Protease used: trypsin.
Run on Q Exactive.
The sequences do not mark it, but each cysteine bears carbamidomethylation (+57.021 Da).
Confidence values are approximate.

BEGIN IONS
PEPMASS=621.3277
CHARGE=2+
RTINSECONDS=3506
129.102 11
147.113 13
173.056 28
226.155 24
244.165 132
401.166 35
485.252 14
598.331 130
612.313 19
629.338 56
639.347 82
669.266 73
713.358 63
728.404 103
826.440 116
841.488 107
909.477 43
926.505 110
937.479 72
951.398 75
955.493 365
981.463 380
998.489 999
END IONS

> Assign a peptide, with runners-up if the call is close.
#1 [Carbamyl]-EIDLVNRDPK, 85%

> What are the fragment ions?
129.102 -> y1-H2O | 147.113 -> y1 | 173.056 -> b1 | 226.155 -> y2-H2O | 244.165 -> y2 | 401.166 -> b3 | 629.338 -> y5 | 728.404 -> y6 | 841.488 -> y7 | 981.463 -> b8-NH3 | 998.489 -> b8

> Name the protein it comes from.
Caveolin-1 (CAV1, Q03135), residues 48 to 57; it is shared, with other genes numbering 1.

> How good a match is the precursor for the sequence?
From the calculated m/z, 621.3279, an error of -0.3 ppm follows.

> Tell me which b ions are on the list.
b1, b3 and b8.

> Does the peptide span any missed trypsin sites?
Missed sites: 1, after R7.